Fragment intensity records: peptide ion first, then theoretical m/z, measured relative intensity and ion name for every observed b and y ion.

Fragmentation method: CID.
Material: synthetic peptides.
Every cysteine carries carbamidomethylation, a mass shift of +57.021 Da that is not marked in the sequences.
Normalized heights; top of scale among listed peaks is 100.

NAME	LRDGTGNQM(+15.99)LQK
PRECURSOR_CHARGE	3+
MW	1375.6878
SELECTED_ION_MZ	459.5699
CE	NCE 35
Product m/z    Height %  assignment
    989.447           1          b9
    842.411           1          b8
    834.414           1          y7
    777.392           2          y6
    714.353           5          b7
    663.349          10          y5
    632.309           2       y11^2
    615.798         100       b11^2
    600.310           8          b6
    554.259           2       y10^2
    551.769          21       b10^2
    543.289          19          b5
    535.291          18          y4
    496.745           1        y9^2
    495.227          12        b9^2
    468.234           1        y8^2
    442.241          29          b4
    421.709          13        b8^2
    417.711           3        y7^2
    389.200          10        y6^2
    388.255          13          y3
    385.219           1          b3
    357.680           8        b7^2
    332.178           7        y5^2
    300.659           1        b6^2
    275.171           8          y2
    272.148           2        b5^2
    270.192           2          b2
    268.149           1        y4^2
    147.113          18          y1

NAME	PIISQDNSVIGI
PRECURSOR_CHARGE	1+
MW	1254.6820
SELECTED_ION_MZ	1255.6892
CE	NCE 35
Product m/z    Height %  assignment
   1124.595          13         b11
   1067.573         100         b10
   1045.552           9         y10
    954.489          37          b9
    932.468          15          y9
    855.421           9          b8
    845.436           5          y8
    768.389          15          b7
    717.378           3          y7
    654.346          15          b6
    602.351           1          y6
    539.319           7          b5
    411.260           3          b4

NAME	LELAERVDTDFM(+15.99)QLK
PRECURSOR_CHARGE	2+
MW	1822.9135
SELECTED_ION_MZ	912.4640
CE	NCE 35
Product m/z    Height %  assignment
   1677.815           6         b14
   1581.794           1         y13
   1564.731           7         b13
   1468.710           1         y12
   1436.673          10         b12
   1397.673           1         y11
   1289.637          14         b11
   1268.630           3         y10
   1142.569         100         b10
   1112.529           5          y9
   1027.542           9          b9
   1013.461           8          y8
    926.494          53          b8
    898.434          31          y7
    855.922           7       y14^2
    839.411          14       b14^2
    811.467          10          b7
    797.386           6          y6
    791.401          46       y13^2
    782.869          10       b13^2
    734.859           5       y12^2
    718.840          12       b12^2
    712.399           7          b6
    699.340           2       y11^2
    682.359          50          y5
    645.322           4       b11^2
    634.819           7       y10^2
    571.788           1       b10^2
    556.298           1          b5
    535.291           3          y4
    507.234           1        y8^2
    449.721           1        y7^2
    427.255           2          b4
    406.237           1        b7^2
    388.255           4          y3
    356.218           2          b3
    260.197           1          y2

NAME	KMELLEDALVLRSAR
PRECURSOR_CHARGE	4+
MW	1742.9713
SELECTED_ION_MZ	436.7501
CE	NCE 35
Product m/z    Height %  assignment
   1142.613           1         b10
   1043.544           1          b9
    930.460           1          b8
    859.423           1          b7
    808.445           1       y14^2
    785.437           1       b14^2
    744.396           4          b6
    742.925           1       y13^2
    701.442           1          y6
    628.352           1       b11^2
    621.862           2       y11^2
    615.353          25          b5
    602.373           1          y5
    571.810           3       b10^2
    565.320          51       y10^2
    539.299           1       y14^3
    522.276           4        b9^2
    502.269          43          b4
    500.799         100        y9^2
    489.289           1          y4
    471.271           4       b12^3
    465.734           8        b8^2
    443.285          12        y8^2
    430.215           3        b7^2
    414.910          11       y11^3
    407.767          33        y7^2
    389.185           5          b3
    377.216          16       y10^3
    372.702          25        b6^2
    351.224          17        y6^2
    334.201          10        y9^3
    333.188           1          y3
    308.180          21        b5^2
    301.690           7        y5^2
    295.859           1        y8^3
    272.180           2        y7^3
    260.143           1          b2
    246.156           1          y2
    245.148           2        y4^2
    234.485           1        y6^3
    201.463           1        y5^3
    195.096           1        b3^2
    175.119           2          y1
    167.098           1        y3^2

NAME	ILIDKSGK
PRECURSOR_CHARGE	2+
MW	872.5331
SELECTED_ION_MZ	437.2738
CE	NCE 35
Product m/z    Height %  assignment
    760.456           9          y7
    727.435           1          b7
    670.413           1          b6
    647.372         100          y6
    583.381           1          b5
    534.288          17          y5
    455.286           4          b4
    419.261           8          y4
    380.732          17        y7^2
    340.259           2          b3
    324.190           8        y6^2
    292.194           1        b5^2
    291.166           3          y3
    267.648           1        y5^2
    227.175          26          b2
    210.134           1        y4^2
    204.134           1          y2
    147.113           1          y1

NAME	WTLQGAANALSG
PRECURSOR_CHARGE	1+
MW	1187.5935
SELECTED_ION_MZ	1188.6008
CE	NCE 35
Product m/z    Height %  assignment
   1113.569          71         b11
   1026.537         100         b10
   1002.521           2         y11
    913.453          65          b9
    901.474          29         y10
    842.416          25          b8
    788.390          21          y9
    728.373          18          b7
    660.331          19          y8
    657.336          10          b6
    603.310           2          y7
    586.298           4          b5
    532.273           2          y6
    529.277           7          b4
    461.235           1          y5
    401.218           1          b3
    347.193           1          y4